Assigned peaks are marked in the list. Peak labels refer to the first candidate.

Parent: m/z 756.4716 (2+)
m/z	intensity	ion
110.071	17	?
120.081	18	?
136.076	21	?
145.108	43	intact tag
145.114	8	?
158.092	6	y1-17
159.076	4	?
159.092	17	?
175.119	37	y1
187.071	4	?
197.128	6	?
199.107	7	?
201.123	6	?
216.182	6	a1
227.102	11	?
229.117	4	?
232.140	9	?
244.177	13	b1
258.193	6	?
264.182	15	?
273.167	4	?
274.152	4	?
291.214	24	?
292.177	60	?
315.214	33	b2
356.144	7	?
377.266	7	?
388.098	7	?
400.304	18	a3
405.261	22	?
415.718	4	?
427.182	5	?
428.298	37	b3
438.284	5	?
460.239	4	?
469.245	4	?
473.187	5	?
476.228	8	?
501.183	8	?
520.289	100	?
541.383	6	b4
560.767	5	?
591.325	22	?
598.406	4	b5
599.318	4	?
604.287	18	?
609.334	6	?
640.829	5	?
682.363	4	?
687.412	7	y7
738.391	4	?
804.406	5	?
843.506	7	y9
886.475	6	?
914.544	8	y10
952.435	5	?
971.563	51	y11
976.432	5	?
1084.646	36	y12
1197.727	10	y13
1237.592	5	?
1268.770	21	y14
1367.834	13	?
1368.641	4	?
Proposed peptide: (itraq4)-VAIIGAGVSGLAAIR [0.99]
Formula: C65[13C]3H122N19[15N]O18 | Theoretical neutral mass: 1510.9317 Da | Precursor error: -2.0 ppm | Bond coverage: 8 of 14 | Taxon: Mus musculus | Measured neutral mass: 1510.929 Da

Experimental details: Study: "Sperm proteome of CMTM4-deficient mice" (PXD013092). The sample was prepared from Mus musculus. The sample: material: sperm; itraq mix: Cmtm4 knockout and wild type. The digesting enzyme was trypsin. The instrument used was Q Exactive.